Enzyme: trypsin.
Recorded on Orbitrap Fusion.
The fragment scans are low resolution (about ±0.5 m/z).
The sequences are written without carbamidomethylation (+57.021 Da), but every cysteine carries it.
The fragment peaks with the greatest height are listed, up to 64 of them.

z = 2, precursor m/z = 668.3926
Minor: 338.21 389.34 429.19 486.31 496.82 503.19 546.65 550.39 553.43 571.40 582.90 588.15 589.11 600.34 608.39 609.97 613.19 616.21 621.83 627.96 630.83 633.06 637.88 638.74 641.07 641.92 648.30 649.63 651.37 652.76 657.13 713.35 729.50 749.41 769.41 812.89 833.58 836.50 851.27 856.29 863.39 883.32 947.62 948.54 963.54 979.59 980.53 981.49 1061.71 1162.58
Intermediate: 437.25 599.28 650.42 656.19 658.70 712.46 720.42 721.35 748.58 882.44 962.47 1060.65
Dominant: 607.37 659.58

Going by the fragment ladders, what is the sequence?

The precursor sits at m/z 668.3926 with charge 2+, so the neutral mass is 1334.771 Da.

Take water plus a proton (19.018) as the start and read the y series from the C-terminus:
y2 338.21: +319.19 = possibly R + Y
y3 437.25: +99.04 = V
y4 550.39: +113.14 = L/I
y5 607.37: +56.98 = G
y6 720.42: +113.05 = L/I
y7 833.58: +113.16 = L/I
y8 947.62: +114.04 = N
y9 1060.65: +113.03 = L/I
From the last y ion to the intact peptide (MH+): 275.13 = possibly C(+57.02) + D, or F + K/Q, or K/Q + M(+15.99)

From a start of one proton (1.007), the b ions read from the N-terminal end:
b? 389.34: +388.33 = residues left unassigned
b? 729.50: +340.16 = residues left unassigned

From these steps alone: [275.13]LNLLGLV[319.19]. I and L are not distinguished.

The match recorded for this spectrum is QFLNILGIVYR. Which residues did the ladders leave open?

- QF: calculated 275.127, observed 275.13
- YR: calculated 319.164, observed 319.19
Whole peptide: calculated 1334.771 Da, measured 1334.771.

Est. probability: 99%
Assignments: 338.21 (y2); 437.25 (y3); 550.39 (y4); 607.37 (y5); 720.42 (y6); 833.58 (y7); 947.62 (y8); 1060.65 (y9); 389.34 (b3); 729.50 (b6); 486.31 (b4-NH3); 599.28 (b5-NH3); 712.46 (b6-NH3); 769.41 (b7-NH3); 882.44 (b8-NH3); 981.49 (b9-NH3); 659.58 (parent-H2O 2+); 600.34 (b5-NH3 isotope); 608.39 (y5 isotope); 713.35 (b6-NH3 isotope); 721.35 (y6 isotope); 883.32 (b8-NH3 isotope); 948.54 (y8 isotope); 1061.71 (y9 isotope)